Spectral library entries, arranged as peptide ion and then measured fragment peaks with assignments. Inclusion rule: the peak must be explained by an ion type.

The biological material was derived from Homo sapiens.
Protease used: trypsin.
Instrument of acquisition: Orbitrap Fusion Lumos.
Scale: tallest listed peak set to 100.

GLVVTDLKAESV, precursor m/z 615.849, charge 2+
m_z 143.117 | int 63 | assignment a2
m_z 171.112 | int 63 | assignment b2
m_z 205.117 | int 25 | assignment y2
m_z 270.180 | int 100 | assignment b3
m_z 316.150 | int 16 | assignment y3-H2O
m_z 329.183 | int 11 | assignment int. KAE
m_z 429.235 | int 13 | assignment int. VTDL
m_z 533.293 | int 27 | assignment y5
m_z 628.362 | int 16 | assignment y6-H2O
m_z 646.375 | int 25 | assignment y6
m_z 761.404 | int 26 | assignment y7
m_z 844.443 | int 22 | assignment y8-H2O
m_z 862.451 | int 87 | assignment y8
m_z 961.520 | int 55 | assignment y9
Posterior probability: 0.99

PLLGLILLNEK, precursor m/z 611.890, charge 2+
m_z 129.102 | int 11 | assignment y1-H2O
m_z 183.149 | int 100 | assignment a2
m_z 211.144 | int 79 | assignment b2
m_z 324.228 | int 18 | assignment b3
m_z 390.201 | int 28 | assignment y3
m_z 397.279 | int 22 | assignment int. LLGL
m_z 494.335 | int 17 | assignment b5
m_z 503.287 | int 14 | assignment y4
m_z 616.369 | int 22 | assignment y5
m_z 729.441 | int 21 | assignment y6
m_z 899.552 | int 60 | assignment y8
m_z 1012.639 | int 79 | assignment y9
m_z 1125.721 | int 26 | assignment y10
Posterior probability: 0.99

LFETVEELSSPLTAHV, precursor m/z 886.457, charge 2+
m_z 233.164 | int 100 | assignment a2
m_z 255.144 | int 54 | assignment y2
m_z 261.159 | int 69 | assignment b2
m_z 326.183 | int 28 | assignment y3
m_z 360.156 | int 29 | assignment int. FET-H2O
m_z 378.164 | int 17 | assignment int. FET
m_z 390.205 | int 23 | assignment b3
m_z 427.228 | int 25 | assignment y4
m_z 473.243 | int 31 | assignment b4-H2O
m_z 491.250 | int 18 | assignment b4
m_z 520.284 | int 17 | assignment int. PLTAH
m_z 572.303 | int 16 | assignment b5-H2O
m_z 637.366 | int 63 | assignment y6
m_z 724.402 | int 43 | assignment y7
m_z 811.425 | int 54 | assignment y8
m_z 877.469 | int 25 | assignment p-H2O 2+
m_z 924.513 | int 31 | assignment y9
m_z 1053.551 | int 44 | assignment y10
m_z 1164.591 | int 25 | assignment y11-H2O
m_z 1182.610 | int 86 | assignment y11
m_z 1382.704 | int 37 | assignment y13
Posterior probability: 0.99

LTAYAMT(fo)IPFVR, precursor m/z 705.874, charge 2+
m_z 136.075 | int 38 | assignment imm. Y
m_z 173.093 | int 9 | assignment int. TA
m_z 175.118 | int 19 | assignment y1
m_z 187.143 | int 27 | assignment a2
m_z 197.128 | int 62 | assignment b2-H2O
m_z 207.113 | int 21 | assignment int. AY-CO
m_z 215.138 | int 27 | assignment b2
m_z 217.134 | int 12 | assignment int. PF-CO
m_z 235.107 | int 14 | assignment int. AY
m_z 245.128 | int 13 | assignment int. PF
m_z 268.165 | int 59 | assignment b3-H2O
m_z 306.143 | int 11 | assignment int. AYA
m_z 518.308 | int 39 | assignment y4
m_z 631.395 | int 10 | assignment y5
m_z 742.420 | int 15 | assignment y6-H2O
m_z 760.432 | int 24 | assignment y6
m_z 891.473 | int 69 | assignment y7
m_z 962.511 | int 100 | assignment y8
m_z 1125.578 | int 43 | assignment y9
m_z 1196.607 | int 43 | assignment y10
Posterior probability: 0.90